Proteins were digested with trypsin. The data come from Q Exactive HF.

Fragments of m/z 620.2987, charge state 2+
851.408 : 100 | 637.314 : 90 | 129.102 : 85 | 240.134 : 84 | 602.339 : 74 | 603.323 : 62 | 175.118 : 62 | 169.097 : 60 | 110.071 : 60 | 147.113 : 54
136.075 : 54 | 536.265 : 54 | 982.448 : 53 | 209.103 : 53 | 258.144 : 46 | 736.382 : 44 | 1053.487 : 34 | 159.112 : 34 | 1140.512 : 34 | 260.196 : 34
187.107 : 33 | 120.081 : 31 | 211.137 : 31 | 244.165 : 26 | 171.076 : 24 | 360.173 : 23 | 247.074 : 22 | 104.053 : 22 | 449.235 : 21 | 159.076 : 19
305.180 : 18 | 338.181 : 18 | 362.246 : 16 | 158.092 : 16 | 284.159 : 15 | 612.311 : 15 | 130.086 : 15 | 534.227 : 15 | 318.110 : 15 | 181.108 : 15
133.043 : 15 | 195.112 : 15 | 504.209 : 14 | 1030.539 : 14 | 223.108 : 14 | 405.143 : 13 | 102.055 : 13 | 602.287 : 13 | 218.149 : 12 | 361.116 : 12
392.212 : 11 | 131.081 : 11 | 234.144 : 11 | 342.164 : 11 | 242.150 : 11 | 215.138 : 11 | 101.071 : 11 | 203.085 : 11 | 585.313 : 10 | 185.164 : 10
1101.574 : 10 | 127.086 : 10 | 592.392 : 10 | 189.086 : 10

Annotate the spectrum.
imm. M 104.053; y1-18 129.102; y1-17 130.086; int(SA-28) 131.081; y1 147.113; int(SA) 159.076; a2 159.112; b2-18 169.097; int(TS-18) 171.076; b2 187.107; int(TS) 189.086; int(AM) 203.085; y2 218.149; b3-18 240.134; int(MD) 247.074; b3 258.144; y3 305.180; int(AMD) 318.110; y4 392.212; int(SAMD) 405.143; y5 449.235; b5 504.209; y6 536.265; y7 637.314; y8 736.382; y9 851.408; y10 982.448; y11 1053.487; y12 1140.512

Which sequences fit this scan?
{"VSAMDVTSGSSAK": 0.99}

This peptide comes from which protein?
Heat shock 70 kDa protein 12A-like (LOC116301581, A0A6P8II27, Actinia tenebrosa), residues 576 to 588.

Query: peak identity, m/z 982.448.
m/z 982.448 is assigned as y10, that is, the last 10 residues (MDVTSGSSAK), charge 1+.

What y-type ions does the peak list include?
y1, y2, y3, y4, y5, y6, y7, y8, y9, y10, y11 and y12.